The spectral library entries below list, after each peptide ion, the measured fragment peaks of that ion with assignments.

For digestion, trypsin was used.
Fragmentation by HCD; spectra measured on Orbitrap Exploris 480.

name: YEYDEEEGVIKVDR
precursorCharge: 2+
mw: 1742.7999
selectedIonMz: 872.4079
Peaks
1) pk 136.076 78 <Imm-Y>
2) pk 175.119 62 <y1>
3) pk 202.086 5
4) pk 226.119 5
5) pk 228.979 4
6) pk 245.076 9 <int. DE>
7) pk 247.108 4
8) pk 259.092 5 <int. EE>
9) pk 265.118 62 <a2>
10) pk 275.101 4 <b2-H2O>
11) pk 279.097 10 <int. YD>
12) pk 290.146 15 <y2>
13) pk 293.113 69 <b2>
14) pk 304.161 100
15) pk 341.145 10
16) pk 374.118 5 <int. DEE>
17) pk 389.214 19 <y3>
18) pk 390.129 6 <int. EYD-H2O>
19) pk 408.139 14 <int. EYD>
20) pk 419.189 4
21) pk 426.237 3
22) pk 454.230 7
23) pk 456.174 6 <b3>
24) pk 517.309 30 <y4>
25) pk 532.272 38
26) pk 537.182 10 <int. EYDE>
27) pk 569.256 6
28) pk 571.203 9 <b4>
29) pk 578.305 4 <y10-H2O++>
30) pk 587.309 11 <y10++>
31) pk 630.393 30 <y5>
32) pk 644.822 12 <y11++>
33) pk 647.297 6
34) pk 666.220 4
35) pk 698.296 4
36) pk 700.241 4 <b5>
37) pk 717.348 5 <y12-H2O++>
38) pk 726.352 40 <y12++>
39) pk 729.464 8 <y6>
40) pk 781.874 5 <y13-H2O++>
41) pk 782.366 4 <y13-NH3++>
42) pk 786.483 55 <y7>
43) pk 790.875 11 <y13++>
44) pk 812.378 7
45) pk 829.286 3 <b6>
46) pk 837.370 4
47) pk 854.396 15
48) pk 855.381 23
49) pk 863.405 5 <prec-H2O++>
50) pk 897.524 3
51) pk 915.524 46 <y8>
52) pk 1026.556 5 <y9-H2O>
53) pk 1044.567 42 <y9>
54) pk 1155.598 7 <y10-H2O>
55) pk 1173.610 34 <y10>
56) pk 1270.620 4 <y11-H2O>
57) pk 1271.621 4 <y11-NH3>
58) pk 1277.580 3
59) pk 1288.635 49 <y11>
60) pk 1433.691 4 <y12-H2O>
61) pk 1434.693 4 <y12-H2O isotope>
62) pk 1451.702 50 <y12>
63) pk 1569.703 4 <b13>
64) pk 1580.747 5 <y13>
$$$$
Confidence: 99%

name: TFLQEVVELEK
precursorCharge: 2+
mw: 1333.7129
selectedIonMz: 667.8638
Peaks
1) pk 120.081 30 <Imm-F>
2) pk 129.102 19 <y1-H2O>
3) pk 130.087 7 <y1-NH3>
4) pk 131.118 7
5) pk 136.076 31
6) pk 147.113 14 <y1>
7) pk 173.129 4
8) pk 175.119 5
9) pk 176.107 4
10) pk 177.103 5
11) pk 185.165 4
12) pk 200.140 3
13) pk 201.124 8 <int. EV-CO>
14) pk 207.114 4
15) pk 213.088 6
16) pk 217.082 3
17) pk 218.150 6
18) pk 221.128 100 <a2>
19) pk 225.124 5 <int. EL-H2O>
20) pk 228.981 15
21) pk 229.118 13 <int. EV>
22) pk 230.118 3
23) pk 233.166 5 <int. FL-CO>
24) pk 235.146 4
25) pk 240.098 5 <int. QE-H2O>
26) pk 241.083 3
27) pk 242.149 14 <int. LQ>
28) pk 243.135 4 <int. EL>
29) pk 245.078 6
30) pk 249.123 53 <b2>
31) pk 258.109 7 <int. QE>
32) pk 258.146 6 <y2-H2O>
33) pk 261.160 4 <int. FL>
34) pk 276.156 6 <y2>
35) pk 284.197 4
36) pk 300.119 4
37) pk 328.186 4 <int. EVV>
38) pk 340.151 3
39) pk 357.178 4 <int. QEV>
40) pk 362.206 5 <b3>
41) pk 368.162 8
42) pk 371.193 6 <int. LQE>
43) pk 379.235 3
44) pk 389.240 8 <y3>
45) pk 439.226 8
46) pk 457.236 3
47) pk 467.232 3
48) pk 471.249 4 <int. VELE>
49) pk 478.256 5 <y8-H2O++>
50) pk 500.268 4 <y4-H2O>
51) pk 518.283 14 <y4>
52) pk 568.259 3
53) pk 599.289 5
54) pk 617.348 18 <y5>
55) pk 692.423 10
56) pk 698.379 5
57) pk 716.428 12
58) pk 791.491 3
59) pk 827.435 4
60) pk 845.463 31 <y7>
61) pk 956.501 18 <y8-NH3>
62) pk 973.521 20 <y8>
63) pk 1005.611 3
64) pk 1086.603 25 <y9>
$$$$
Confidence: 99%

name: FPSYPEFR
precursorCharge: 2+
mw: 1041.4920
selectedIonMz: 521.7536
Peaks
1) pk 120.081 57 <Imm-F>
2) pk 129.102 14
3) pk 130.086 6
4) pk 136.076 20 <Imm-Y>
5) pk 141.654 4
6) pk 143.119 6
7) pk 147.114 18
8) pk 157.097 11
9) pk 157.134 56
10) pk 161.209 5
11) pk 167.081 5
12) pk 169.134 68
13) pk 173.129 12
14) pk 175.119 24 <y1>
15) pk 185.092 23
16) pk 185.129 13
17) pk 191.067 5
18) pk 197.129 20
19) pk 200.140 5
20) pk 201.126 5
21) pk 217.135 12 <a2>
22) pk 225.223 4
23) pk 227.104 5
24) pk 227.139 5
25) pk 228.137 7
26) pk 228.972 47
27) pk 248.161 13
28) pk 285.157 5
29) pk 286.149 7
30) pk 286.686 5
31) pk 312.156 15
32) pk 322.188 19 <y2>
33) pk 330.145 9
34) pk 374.174 5 <int. PEF>
35) pk 387.272 6
36) pk 392.202 8
37) pk 429.730 48
38) pk 434.217 10
39) pk 448.221 11 <y7++>
40) pk 474.302 9
41) pk 510.282 4
42) pk 531.256 11 <y4-NH3>
43) pk 547.302 28
44) pk 548.283 57 <y4>
45) pk 551.331 6
46) pk 571.358 29
47) pk 605.366 7
48) pk 625.397 6
49) pk 662.329 100
50) pk 683.383 7
51) pk 711.345 26 <y5>
52) pk 738.422 12
53) pk 739.435 8
54) pk 740.426 10
55) pk 761.396 49
56) pk 777.427 17
57) pk 798.377 76 <y6>
58) pk 798.562 5
59) pk 799.391 22
60) pk 858.451 81
61) pk 890.511 11
62) pk 895.430 20 <y7>
63) pk 908.535 7
64) pk 910.539 9
$$$$
Confidence: 99%